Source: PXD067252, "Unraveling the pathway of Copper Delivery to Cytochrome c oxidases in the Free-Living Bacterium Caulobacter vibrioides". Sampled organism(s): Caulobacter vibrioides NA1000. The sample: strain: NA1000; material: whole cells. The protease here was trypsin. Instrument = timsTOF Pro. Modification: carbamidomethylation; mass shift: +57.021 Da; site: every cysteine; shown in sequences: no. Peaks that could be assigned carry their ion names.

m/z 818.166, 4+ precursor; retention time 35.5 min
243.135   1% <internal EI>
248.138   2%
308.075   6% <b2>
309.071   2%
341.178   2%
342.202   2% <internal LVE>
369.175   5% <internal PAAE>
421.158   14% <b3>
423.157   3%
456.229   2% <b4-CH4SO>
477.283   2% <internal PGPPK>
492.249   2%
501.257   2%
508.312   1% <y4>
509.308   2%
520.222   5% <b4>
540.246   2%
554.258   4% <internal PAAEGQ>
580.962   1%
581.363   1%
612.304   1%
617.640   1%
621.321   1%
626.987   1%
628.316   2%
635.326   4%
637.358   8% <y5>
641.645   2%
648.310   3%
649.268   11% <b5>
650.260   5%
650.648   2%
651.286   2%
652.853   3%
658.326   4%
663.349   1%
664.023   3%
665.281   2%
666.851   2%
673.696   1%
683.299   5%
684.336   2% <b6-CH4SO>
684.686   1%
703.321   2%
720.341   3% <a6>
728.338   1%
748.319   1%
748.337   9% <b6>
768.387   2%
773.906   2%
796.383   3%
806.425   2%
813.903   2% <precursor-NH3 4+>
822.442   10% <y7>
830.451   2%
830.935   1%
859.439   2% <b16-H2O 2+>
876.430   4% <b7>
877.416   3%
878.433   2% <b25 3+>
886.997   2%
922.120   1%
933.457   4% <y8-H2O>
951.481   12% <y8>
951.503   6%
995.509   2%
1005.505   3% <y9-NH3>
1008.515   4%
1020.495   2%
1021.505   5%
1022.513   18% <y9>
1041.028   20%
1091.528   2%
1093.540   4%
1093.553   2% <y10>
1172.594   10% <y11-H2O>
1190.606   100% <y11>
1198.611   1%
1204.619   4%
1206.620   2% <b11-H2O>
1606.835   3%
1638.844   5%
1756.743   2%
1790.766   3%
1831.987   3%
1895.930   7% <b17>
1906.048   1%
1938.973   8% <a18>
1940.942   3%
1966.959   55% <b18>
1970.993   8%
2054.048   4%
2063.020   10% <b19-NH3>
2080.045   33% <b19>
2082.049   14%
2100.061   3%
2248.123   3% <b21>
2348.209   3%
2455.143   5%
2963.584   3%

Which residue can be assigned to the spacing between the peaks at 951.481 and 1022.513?
The match is alanine (A): gap 71.032, residue mass 71.037.

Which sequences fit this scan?
* M[Oxidation]CLVEVKPGPPKPQASCALPAAEGQEIFTK, 0.99

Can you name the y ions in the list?
y4, y5, y7, y8, y9, y10 and y11.

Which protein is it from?
NADH-quinone oxidoreductase (nuoG, A0A0H3C8S6), residues 47 to 76.